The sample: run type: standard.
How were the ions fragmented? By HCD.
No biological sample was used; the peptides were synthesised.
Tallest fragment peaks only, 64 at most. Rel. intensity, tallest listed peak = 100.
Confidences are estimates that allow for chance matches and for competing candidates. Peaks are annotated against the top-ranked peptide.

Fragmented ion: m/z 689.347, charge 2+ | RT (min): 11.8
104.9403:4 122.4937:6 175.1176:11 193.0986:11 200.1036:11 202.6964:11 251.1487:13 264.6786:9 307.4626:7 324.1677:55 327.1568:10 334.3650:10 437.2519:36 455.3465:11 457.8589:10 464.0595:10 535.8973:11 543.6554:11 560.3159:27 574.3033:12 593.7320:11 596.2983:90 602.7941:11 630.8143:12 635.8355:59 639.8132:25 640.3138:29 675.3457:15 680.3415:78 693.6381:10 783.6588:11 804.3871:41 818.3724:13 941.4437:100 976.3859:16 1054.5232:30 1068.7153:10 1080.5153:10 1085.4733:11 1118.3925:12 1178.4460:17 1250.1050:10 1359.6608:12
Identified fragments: 175.1176 -> y1, 560.3159 -> y5, 675.3457 -> y6, 804.3871 -> y7, 941.4437 -> y8, 1054.5232 -> y9, 596.2983 -> y10++, 639.8132 -> y11++, 324.1677 -> b3, 437.2519 -> b4, 574.3033 -> b5, 818.3724 -> b7, 630.8143 -> y11-H2O++, 680.3415 -> precursor-H2O++, 251.1487 -> int(HL), 640.3138 -> y11++ M+1
Peptide: VSHLHEDSQVAR (prob. 99%)
Mods: none | Molecular formula: C57H92N20O20 | Intensity explained: 64% | Observed mass: 1376.679 Da | Order not shown by the fragments: S8-A11